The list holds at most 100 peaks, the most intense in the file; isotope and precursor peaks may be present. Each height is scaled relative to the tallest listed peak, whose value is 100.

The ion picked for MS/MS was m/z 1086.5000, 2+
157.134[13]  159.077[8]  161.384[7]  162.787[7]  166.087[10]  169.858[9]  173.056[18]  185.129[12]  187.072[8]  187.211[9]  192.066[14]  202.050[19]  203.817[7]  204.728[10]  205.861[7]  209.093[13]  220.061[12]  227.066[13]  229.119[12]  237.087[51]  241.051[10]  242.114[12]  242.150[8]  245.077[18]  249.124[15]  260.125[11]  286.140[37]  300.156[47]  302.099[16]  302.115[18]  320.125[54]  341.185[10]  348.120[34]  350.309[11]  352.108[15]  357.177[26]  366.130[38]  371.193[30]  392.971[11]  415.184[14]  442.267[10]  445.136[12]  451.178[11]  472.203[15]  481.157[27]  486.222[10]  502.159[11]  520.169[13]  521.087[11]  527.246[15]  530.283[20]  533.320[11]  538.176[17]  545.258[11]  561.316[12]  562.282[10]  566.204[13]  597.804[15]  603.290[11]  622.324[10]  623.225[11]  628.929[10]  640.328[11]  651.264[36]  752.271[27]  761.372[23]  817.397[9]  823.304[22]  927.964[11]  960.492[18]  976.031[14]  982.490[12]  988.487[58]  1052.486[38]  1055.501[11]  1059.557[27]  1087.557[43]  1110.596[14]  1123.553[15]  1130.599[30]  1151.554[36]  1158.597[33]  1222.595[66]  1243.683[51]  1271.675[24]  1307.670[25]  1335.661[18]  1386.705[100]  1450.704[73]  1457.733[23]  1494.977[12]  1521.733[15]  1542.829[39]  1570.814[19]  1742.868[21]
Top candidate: FEKRM[+15.9949]SQEVAIDALGDEW[+31.9898] - good
PTMs: oxidation on M5 and dioxidation on W18
Elemental formula: C93H142N24O34S
Calculated monoisotopic mass: 2170.9841 Da
Error: +0.6 ppm
Bonds covered: 10 of 17
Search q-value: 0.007
Protein's organism: Caenorhabditis elegans
Measured neutral mass: 2170.985 Da
Stretches of unproven order: F1-R4, M5-E8, I11-D12
Marked peaks: y1 = 237.09, internal-ALG = 242.15, a2 = 249.12, internal-LGD = 286.14, internal-EVA = 300.16, internal-GDE = 302.10, y2-H2O = 348.12, internal-QEV = 357.18, y2 = 366.13, internal-AIDA = 371.19, internal-LGDE = 415.18, y3 = 481.16, y4-H2O = 520.17, a4 = 533.32, y4 = 538.18, b4 = 561.32, b10-NH3²⁺ = 603.29, y5 = 651.26, b13²⁺ = 761.37, b8-CH4SO = 988.49, b8 = 1052.49, b9-CH4SO = 1087.56, a9 = 1123.55, b9 = 1151.55, b10-CH4SO = 1158.60, b10 = 1222.60, b11-CH4SO = 1271.68, b12-CH4SO = 1386.71, b12 = 1450.70, b13-CH4SO = 1457.73, b13 = 1521.73, b16-CH4SO = 1742.87

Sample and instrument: Species: Caenorhabditis elegans. Experimental condition: strain: syp-4::ha(ie29); gfp::cosa-1(meIs8); genotype: HA-tagged SYP-4, GFP-tagged COSA-1; material: meiotic nuclei from germline; time: young adult (48 hours after L1); medium: peptone-enriched nematode growth medium with E. coli OP50; treatment: bait: anti-HA antibody (SYP-4::HA); extract: anti-HA immunoprecipitation, in-gel digestion. Peptides were generated by digestion with chymotrypsin.